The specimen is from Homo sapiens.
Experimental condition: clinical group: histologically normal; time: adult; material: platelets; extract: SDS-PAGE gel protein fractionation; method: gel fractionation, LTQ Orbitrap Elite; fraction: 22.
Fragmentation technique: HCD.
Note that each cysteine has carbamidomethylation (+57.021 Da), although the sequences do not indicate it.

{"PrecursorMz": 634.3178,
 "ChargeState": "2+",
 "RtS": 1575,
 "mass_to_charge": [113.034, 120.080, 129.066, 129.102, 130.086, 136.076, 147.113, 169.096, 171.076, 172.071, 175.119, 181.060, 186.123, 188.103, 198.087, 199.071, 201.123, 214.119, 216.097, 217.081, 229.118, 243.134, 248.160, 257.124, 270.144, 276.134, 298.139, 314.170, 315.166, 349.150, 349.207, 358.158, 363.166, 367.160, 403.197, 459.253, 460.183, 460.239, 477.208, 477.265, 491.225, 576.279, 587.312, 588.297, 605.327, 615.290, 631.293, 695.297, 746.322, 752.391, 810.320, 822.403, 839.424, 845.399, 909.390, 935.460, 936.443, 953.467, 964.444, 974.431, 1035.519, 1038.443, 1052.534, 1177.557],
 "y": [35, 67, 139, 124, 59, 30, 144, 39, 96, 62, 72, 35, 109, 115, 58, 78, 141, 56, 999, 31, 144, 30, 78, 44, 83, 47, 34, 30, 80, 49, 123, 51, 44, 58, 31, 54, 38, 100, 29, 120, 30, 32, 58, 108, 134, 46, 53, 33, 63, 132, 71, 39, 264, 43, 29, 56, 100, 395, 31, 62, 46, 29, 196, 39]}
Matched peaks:
147.11	y1
248.16	y2
349.21	y3
477.27	y4
605.33	y5
752.39	y6
839.42	y7
953.47	y8
1052.53	y9
216.10	b2
315.17	b3
129.10	y1-H2O
130.09	y1-NH3
459.25	y4-H2O
460.24	y4-NH3
587.31	y5-H2O
588.30	y5-NH3
822.40	y7-NH3
935.46	y8-H2O
936.44	y8-NH3
198.09	b2-H2O
199.07	b2-NH3
298.14	b3-NH3
188.10	a2
186.12	internal-NV-CO
214.12	internal-NV
257.12	internal-QQ
276.13	internal-FQ
349.15	internal-NSF
363.17	internal-SFQ
477.21	internal-NSFQ
491.23	internal-SFQQ
120.08	Imm-F
Top hit: TNVNSFQQTTK
Assignment confidence: 99%
Formula: C53H86N16O20
Precursor mass error: +0.5 ppm
Explained intensity: 71%
Residues the ladder does not order: T1-N2